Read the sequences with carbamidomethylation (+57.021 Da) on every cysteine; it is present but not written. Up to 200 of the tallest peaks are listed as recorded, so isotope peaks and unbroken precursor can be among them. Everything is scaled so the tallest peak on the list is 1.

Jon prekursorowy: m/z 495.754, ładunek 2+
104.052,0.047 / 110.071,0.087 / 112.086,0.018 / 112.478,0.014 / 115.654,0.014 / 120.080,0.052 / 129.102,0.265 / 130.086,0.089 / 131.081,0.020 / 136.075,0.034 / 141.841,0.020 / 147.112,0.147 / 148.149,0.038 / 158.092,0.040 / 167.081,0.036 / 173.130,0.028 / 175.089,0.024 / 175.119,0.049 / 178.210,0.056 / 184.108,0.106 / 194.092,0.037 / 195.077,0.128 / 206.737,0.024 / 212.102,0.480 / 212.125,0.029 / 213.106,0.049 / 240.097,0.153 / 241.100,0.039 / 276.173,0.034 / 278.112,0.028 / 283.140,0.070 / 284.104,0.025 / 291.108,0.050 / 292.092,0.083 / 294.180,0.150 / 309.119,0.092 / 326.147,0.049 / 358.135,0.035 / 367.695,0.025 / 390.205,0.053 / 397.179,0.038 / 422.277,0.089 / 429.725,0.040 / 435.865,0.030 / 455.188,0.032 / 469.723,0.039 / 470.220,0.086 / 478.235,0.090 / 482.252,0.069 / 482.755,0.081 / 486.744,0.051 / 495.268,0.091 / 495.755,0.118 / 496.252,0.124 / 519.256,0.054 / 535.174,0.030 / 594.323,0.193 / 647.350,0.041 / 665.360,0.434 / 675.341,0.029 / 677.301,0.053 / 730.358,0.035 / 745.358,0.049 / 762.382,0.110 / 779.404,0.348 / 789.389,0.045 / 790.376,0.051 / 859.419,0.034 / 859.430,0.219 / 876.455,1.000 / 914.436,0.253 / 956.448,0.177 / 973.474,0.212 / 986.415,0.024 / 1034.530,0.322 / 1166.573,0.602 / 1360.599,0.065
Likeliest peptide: NPNAGDKFK (confidence 0.99)
Mods: none; Calculated mass: 989.4930 Da; Bonds covered: 7 of 8; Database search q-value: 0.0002
Fragment assignments: 120.080: imm F; 129.102: y(1)-H2O; 130.086: y(1)-NH3; 147.112: y(1); 184.108: a(2); 194.092: b(2)-H2O; 195.077: b(2)-NH3; 212.102: b(2); 213.106: b(2) 13C; 283.140: int. PNA; 294.180: y(2); 309.119: b(3)-NH3; 326.147: b(3); 358.135: int. NAGD; 390.205: y(7)++; 397.179: b(4); 422.277: y(3); 429.725: y(8)-H2O++; 455.188: int. PNAGD; 486.744: prec-H2O++; 495.755: prec++; 594.323: y(5); 647.350: y(6)-H2O; 665.360: y(6); 762.382: y(7)-NH3; 779.404: y(7); 859.430: y(8)-NH3; 876.455: y(8)

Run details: Experimental condition: material: cells. Enzyme: trypsin. These spectra were measured on Orbitrap Fusion Lumos.